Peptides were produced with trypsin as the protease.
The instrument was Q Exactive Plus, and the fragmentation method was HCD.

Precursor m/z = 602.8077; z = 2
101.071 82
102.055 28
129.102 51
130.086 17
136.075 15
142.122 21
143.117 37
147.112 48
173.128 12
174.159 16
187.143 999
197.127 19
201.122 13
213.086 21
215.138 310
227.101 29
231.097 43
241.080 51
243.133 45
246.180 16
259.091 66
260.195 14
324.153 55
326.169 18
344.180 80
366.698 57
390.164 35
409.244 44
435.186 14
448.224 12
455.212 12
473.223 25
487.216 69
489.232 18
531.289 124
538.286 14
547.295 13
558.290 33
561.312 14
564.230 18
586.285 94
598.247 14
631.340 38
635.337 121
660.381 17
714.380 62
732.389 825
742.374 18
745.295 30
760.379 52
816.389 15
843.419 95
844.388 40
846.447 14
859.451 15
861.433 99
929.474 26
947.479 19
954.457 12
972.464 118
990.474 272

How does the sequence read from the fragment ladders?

Neutral precursor mass: 1203.601 Da, from m/z 602.8077 at charge 2+.

y series read C-terminus first; origin at water plus a proton (19.018):
y1 147.112: +128.094 = K
y2 246.180: +99.068 = V
y3 409.244: +163.064 = Y
y4 538.286: +129.042 = E
y5 635.337: +97.051 = P
y6 732.389: +97.052 = P
y7 861.433: +129.044 = E
y8 990.474: +129.041 = E
The last y ion falls 214.13 short of MH+, which corresponds to a gap, perhaps L/I + T

Beginning at a proton (1.007), read the b ions from the N-terminus:
b2 215.138: +214.131 = a gap, perhaps L/I + T
b3 344.180: +129.042 = E
b4 473.223: +129.043 = E

Putting the steps together: [gap 214.131]EEPPEYVK. This is not a full sequence.

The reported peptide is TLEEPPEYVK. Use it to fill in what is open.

214.131: TL, 214.132 by calculation
Its calculated mass is 1203.602 Da, and the precursor gives 1203.601.

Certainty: near certain, 99%
Fragment matches:
102.055	immonium E
129.102	y1-H2O
130.086	y1-NH3
136.075	immonium Y
147.112	y1
187.143	a2
197.127	b2-H2O
215.138	b2
227.101	internal EP
231.097	internal EE-CO
241.080	internal EE-H2O
243.133	internal LE
246.180	y2
259.091	internal EE
324.153	internal EPP
326.169	b3-H2O
344.180	b3
366.698	y6++
390.164	internal PEY
409.244	y3
455.212	b4-H2O
473.223	b4
487.216	internal PPEY
489.232	internal PEYV
538.286	y4
586.285	internal PPEYV
635.337	y5
714.380	y6-H2O
732.389	y6
843.419	y7-H2O
861.433	y7
972.464	y8-H2O
990.474	y8